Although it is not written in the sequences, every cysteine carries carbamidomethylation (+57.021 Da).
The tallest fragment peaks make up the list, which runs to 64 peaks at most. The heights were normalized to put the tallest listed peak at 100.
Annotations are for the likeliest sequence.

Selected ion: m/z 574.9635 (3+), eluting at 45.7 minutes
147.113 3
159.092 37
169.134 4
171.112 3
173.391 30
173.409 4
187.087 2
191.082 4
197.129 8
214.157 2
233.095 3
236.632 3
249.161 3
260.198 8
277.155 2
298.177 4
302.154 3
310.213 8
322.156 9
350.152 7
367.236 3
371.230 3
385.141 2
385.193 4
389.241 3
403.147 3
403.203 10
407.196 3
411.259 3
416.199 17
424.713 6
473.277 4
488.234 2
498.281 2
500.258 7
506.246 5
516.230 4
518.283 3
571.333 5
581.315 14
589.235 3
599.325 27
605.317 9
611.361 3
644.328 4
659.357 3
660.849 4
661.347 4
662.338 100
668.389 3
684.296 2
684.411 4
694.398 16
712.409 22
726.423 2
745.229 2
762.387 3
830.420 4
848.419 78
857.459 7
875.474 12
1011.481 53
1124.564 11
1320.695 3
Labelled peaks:
- y1, 147.113
- y2, 260.198
- y3, 389.241
- y4, 518.283
- y5, 605.317
- y6, 662.338
- y7, 848.419
- y7(2+), 424.713
- y8, 1011.481
- y8(2+), 506.246
- y9, 1124.564
- y11, 1320.695
- y11(2+), 660.849
- b2, 171.112
- b3, 302.154
- b4, 403.203
- b5, 500.258
- b6, 599.325
- b7, 712.409
- b8, 875.474
- y3-18, 371.230
- y6-18, 644.328
- y7-17(2+), 416.199
- b4-18, 385.193
- b6-18, 581.315
- b7-18, 694.398
- b8-18, 857.459
- a6, 571.333
- a7, 684.411
- internal PV-28, 169.134
- internal PV, 197.129
- internal MT, 233.095
- internal IY-28, 249.161
- internal IY, 277.155
- internal TPV, 298.177
- internal PVI, 310.213
- internal YW-28, 322.156
- internal YW, 350.152
- internal GSEE, 403.147
- internal TPVI, 411.259
- internal PVIY, 473.277
- internal PVIYW, 659.357
- imm W, 159.092
- y11(2+) isotope, 661.347
Rank 1: LGMTPVIYWGSEELK [0.99]
Modifications: none; Formula: C80H123N17O23S; Explained intensity: 87%; Source protein: Acyl-CoA dehydrogenase (acdA3, A0A0D8FWK1); Position in protein: 113-127; Protein's organism: Ferrimicrobium acidiphilum; Neutral mass: 1721.869 Da

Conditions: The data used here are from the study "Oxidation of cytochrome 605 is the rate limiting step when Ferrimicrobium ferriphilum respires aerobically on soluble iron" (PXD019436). Species of origin: Ferrimicrobium acidiphilum DSM 19497. Conditions of this sample: run type: fraction series; strain: DSM 19497; material: cells; fraction: basic reverse phase fraction 02. Digestion: trypsin. Instrument and fragmentation method: Orbitrap Fusion, HCD.